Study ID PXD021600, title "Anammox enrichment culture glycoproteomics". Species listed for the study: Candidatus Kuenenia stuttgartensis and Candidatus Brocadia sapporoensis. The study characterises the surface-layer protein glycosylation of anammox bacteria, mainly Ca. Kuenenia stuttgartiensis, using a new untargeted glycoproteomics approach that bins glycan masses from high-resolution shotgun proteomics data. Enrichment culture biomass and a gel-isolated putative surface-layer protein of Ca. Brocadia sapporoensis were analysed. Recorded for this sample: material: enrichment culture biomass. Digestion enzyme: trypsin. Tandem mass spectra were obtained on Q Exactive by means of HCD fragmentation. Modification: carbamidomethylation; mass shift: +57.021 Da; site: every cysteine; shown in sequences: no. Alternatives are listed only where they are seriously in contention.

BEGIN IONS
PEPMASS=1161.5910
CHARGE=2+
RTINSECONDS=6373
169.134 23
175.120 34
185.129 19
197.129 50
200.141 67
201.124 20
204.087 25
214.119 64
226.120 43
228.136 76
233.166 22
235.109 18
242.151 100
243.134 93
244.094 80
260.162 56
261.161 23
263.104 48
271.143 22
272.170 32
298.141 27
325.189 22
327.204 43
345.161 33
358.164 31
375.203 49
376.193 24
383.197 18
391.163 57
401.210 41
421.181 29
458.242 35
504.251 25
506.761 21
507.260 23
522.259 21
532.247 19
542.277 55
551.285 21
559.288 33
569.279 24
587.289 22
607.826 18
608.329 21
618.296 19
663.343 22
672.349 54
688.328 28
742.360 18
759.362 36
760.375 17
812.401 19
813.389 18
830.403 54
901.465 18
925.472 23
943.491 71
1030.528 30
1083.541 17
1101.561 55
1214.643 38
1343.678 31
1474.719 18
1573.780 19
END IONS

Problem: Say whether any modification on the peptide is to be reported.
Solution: No, none to report.

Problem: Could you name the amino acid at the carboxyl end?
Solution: Leucine or isoleucine, i.e. L/I.

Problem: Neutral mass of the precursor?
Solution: Mass (neutral) 2321.167 Da, computed as (m/z − 1.00728) × 2.

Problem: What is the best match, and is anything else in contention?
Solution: TGNKGTEAALSAIEMVNLFDQI
Confidence: very high, 99%

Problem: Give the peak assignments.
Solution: 185.13 AL internal, 200.14 NL-28 internal, 201.12 LS internal, 214.12 VN internal, 228.14 NL internal, 233.17 LF-28 internal, 235.11 FD-28 internal, 242.15 y2-18, 243.13 y2-17, 244.09 DQ internal, 260.16 y2, 261.16 LF internal, 263.10 FD internal, 327.20 VNL internal, 345.16 MVN internal, 358.16 y3-17, 375.20 NLF internal, 391.16 FDQ internal, 401.21 b4, 458.24 b5, 504.25 y4-18, 506.76 b11-18^2+, 507.26 b11-17^2+, 522.26 y4, 542.28 b12-18^2+, 551.29 b12^2+, 559.29 b6, 607.83 b13^2+, 608.33 b13^2+ iso1, 663.34 b14-18^2+, 672.35 b14^2+, 688.33 b7, 759.36 b8, 812.40 b9-18, 813.39 b9-17, 830.40 b9, 925.47 b10-18, 943.49 b10, 1030.53 b11, 1083.54 b12-18, 1101.56 b12, 1214.64 b13, 1343.68 b14, 1474.72 b15, 1573.78 b16

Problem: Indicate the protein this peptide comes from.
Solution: 6,7-dimethyl-8-ribityllumazine synthase (ribH, Q1PUX0, Kuenenia stuttgartiensis), residues 133 to 154.

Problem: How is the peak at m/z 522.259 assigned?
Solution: m/z 522.259 represents y4, namely the last 4 residues (FDQI), charge 1+.

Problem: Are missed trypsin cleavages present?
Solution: 1; cleavage was missed after K4.